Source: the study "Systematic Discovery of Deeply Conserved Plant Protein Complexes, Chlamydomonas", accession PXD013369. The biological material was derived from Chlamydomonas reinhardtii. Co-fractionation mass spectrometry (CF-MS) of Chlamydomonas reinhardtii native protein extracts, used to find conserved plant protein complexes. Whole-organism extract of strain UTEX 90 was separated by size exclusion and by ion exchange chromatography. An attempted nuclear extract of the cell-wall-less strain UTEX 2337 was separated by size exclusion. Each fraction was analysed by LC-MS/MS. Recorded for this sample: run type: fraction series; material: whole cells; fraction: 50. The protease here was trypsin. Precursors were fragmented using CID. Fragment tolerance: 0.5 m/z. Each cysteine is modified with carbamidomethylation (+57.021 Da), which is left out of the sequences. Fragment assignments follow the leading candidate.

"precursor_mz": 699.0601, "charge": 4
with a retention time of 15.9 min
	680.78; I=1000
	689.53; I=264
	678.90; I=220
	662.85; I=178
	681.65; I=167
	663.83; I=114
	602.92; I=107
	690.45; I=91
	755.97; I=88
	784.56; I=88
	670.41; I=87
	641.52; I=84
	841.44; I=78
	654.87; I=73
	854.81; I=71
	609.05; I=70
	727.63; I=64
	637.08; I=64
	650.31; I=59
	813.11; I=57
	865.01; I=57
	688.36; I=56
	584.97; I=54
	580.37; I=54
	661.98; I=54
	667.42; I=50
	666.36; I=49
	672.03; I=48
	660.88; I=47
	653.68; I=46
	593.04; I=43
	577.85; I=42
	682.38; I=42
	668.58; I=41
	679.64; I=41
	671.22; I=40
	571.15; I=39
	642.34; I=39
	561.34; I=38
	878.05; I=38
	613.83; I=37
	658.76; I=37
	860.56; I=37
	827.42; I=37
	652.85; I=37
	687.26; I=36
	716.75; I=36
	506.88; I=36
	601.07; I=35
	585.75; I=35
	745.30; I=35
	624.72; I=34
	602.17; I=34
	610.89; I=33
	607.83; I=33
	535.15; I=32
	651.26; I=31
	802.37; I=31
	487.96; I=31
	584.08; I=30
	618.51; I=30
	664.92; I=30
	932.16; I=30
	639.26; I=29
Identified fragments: 670.41 -> y13++, 755.97 -> y16++
Sequence: AGGGAGGGGGGGGGGGGGGGGGGGGGGGGTAEVHYVHR, 90%
Modifications: none
Formula: C109H165N45O43
Mass error: +0.2 ppm
Backbone bonds with an ion: 2 of 37
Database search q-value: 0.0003